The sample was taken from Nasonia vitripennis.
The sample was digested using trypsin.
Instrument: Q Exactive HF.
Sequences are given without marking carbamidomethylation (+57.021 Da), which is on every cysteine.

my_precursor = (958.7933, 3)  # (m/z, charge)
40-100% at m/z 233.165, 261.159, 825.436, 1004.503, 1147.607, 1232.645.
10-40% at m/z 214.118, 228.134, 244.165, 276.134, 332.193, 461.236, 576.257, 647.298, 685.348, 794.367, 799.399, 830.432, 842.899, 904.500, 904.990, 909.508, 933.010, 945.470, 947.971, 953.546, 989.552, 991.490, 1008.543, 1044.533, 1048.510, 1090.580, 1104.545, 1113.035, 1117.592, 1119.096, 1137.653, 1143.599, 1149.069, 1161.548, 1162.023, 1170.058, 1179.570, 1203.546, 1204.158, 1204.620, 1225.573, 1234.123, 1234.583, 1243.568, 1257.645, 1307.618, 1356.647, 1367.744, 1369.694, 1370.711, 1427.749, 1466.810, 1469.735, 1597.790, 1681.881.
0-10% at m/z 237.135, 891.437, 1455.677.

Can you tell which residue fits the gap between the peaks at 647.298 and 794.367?
Observed 147.069, residue mass 147.068, matched to phenylalanine (F).

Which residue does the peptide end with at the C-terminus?
Lysine, K.

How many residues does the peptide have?
Number of residues: 25.

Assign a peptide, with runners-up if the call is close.
LFFQNENSPISPMHDIPLFADEANK (0.99)

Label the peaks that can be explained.
233.165,a2
261.159,b2
276.134,int FQ
332.193,y3
461.236,y4
576.257,y5
647.298,y6
685.348,y12^2+
794.367,y7
799.399,y14^2+
842.899,y15^2+
947.971,y17^2+
991.490,y18^2+
1004.503,y9
1048.510,y19^2+
1113.035,y20^2+
1117.592,y10
1161.548,y21-17^2+
1170.058,y21^2+
1225.573,y22-17^2+
1307.618,b23^2+
1356.647,b12-18
1369.694,y12
1597.790,y14

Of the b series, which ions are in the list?
b2 and b23.

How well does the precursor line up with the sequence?
The error is -3.9 ppm, given a calculated m/z of 958.7971.

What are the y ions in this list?
y3, y4, y5, y6, y7, y9, y10, y12, y14, y15, y17, y18, y19, y20 and y21.

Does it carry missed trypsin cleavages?
No, none.